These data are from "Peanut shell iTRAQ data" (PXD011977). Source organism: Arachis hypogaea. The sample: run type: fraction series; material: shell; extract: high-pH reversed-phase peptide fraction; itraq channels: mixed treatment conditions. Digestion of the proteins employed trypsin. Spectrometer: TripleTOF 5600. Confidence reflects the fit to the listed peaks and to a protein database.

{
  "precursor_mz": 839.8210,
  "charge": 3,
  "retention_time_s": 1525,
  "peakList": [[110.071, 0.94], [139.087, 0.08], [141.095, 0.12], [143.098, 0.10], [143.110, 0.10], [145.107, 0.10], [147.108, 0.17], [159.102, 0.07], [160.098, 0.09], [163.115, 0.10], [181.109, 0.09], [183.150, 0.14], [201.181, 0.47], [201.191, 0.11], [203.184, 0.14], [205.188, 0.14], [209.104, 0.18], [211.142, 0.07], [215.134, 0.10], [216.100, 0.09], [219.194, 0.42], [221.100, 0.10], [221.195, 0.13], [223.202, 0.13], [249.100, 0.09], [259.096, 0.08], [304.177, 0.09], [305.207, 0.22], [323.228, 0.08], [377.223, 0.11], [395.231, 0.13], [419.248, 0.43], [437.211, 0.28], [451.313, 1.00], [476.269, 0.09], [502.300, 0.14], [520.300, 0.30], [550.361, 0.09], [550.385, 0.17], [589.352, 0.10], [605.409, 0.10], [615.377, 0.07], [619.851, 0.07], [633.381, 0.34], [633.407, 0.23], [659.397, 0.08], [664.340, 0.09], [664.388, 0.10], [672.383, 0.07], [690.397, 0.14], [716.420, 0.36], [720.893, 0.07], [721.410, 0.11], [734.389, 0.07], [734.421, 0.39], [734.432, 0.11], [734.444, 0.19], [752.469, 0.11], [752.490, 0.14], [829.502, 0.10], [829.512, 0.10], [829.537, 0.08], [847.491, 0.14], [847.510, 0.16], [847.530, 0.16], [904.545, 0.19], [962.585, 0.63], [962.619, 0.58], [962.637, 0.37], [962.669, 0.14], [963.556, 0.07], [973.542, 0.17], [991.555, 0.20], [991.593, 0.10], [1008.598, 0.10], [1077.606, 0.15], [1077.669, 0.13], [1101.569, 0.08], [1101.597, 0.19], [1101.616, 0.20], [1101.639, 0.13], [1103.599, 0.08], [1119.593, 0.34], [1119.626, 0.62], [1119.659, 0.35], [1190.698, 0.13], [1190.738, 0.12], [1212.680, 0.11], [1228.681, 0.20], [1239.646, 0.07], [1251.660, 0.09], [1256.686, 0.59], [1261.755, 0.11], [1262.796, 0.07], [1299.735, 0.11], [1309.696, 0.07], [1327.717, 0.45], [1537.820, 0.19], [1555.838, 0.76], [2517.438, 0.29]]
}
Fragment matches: 451.313 -> y1 +K[+304.2054], 550.385 -> y2 +V, 752.490 -> y4 +TT, 962.619 -> y6 +PL, 1190.738 -> y8 +LD, 1261.755 -> y9 +A, 419.248 -> b1 +[+304.2054]-N, 520.300 -> b2 +T, 633.381 -> b3 +L, 734.432 -> b4 +T, 847.510 -> b5 +L, 904.545 -> b6 +G, 991.555 -> b7 +S, 1119.626 -> b8 +Q, 1256.686 -> b9 +H, 1327.717 -> b10 +A, 1555.838 -> b12 +LD, 502.300 -> b2-H2O, 615.377 -> b3-H2O, 716.420 -> b4-H2O, 829.512 -> b5-H2O, 1101.616 -> b8-H2O, 1239.646 -> b9-NH3, 619.851 -> b9-H2O^2, 1309.696 -> b10-H2O, 1537.820 -> b12-H2O, 1228.681 -> a9, 2517.438 -> precursor, 181.109 -> int. HA-CO, 183.150 -> int. PL-CO, 209.104 -> int. HA, 211.142 -> int. PL, 437.211 -> int. HALD, 110.071 -> Imm-H
Putative peptide: [+304.2054]-NTLTLGSQHALDPLTTVK[+304.2054] - 99%
Mods: an iTRAQ 8-plex tag on the N-terminus and an iTRAQ 8-plex tag on K18; Share of listed intensity explained: 50%; Backbone bonds with an ion: 14 of 17; Observed mass: 2516.441 Da; Order not shown by the fragments: L11-D12, P13-L14